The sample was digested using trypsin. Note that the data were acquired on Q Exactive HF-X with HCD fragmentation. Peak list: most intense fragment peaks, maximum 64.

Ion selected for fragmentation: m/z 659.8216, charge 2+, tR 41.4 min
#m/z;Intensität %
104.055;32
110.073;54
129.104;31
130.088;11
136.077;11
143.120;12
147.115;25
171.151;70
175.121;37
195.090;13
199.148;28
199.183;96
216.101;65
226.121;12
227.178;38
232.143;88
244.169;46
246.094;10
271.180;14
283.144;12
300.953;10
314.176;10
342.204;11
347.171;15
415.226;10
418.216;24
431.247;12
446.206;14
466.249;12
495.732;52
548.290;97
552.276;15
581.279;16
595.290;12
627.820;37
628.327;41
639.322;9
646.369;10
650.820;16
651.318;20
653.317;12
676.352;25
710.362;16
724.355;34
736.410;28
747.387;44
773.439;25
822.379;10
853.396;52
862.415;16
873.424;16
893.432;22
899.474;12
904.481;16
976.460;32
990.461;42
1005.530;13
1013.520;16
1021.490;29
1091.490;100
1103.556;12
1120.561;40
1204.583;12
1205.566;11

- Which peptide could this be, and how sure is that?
  TNIHEAFEAMR
Est. probability: 99%
Not ruled out: none in contention

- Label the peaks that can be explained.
  216.101 b2; 110.073 immonium H; 853.396 y7; 495.732 y8(2+); 990.461 y8; 175.121 y1; 724.355 y6; 104.055 immonium M; 651.318 precursor-18(2+) iso1; 650.820 precursor-18(2+); 552.276 y9(2+); 466.249 b4; 653.317 y5; 595.290 b5
Likely also present: VVDTMITQHFK (2+), giving 147.115 y1; 199.148 b2; 314.176 b3; 415.226 b4; 431.247 y3; 773.439 y6; 904.481 y7; 1005.530 y8; 1120.561 y9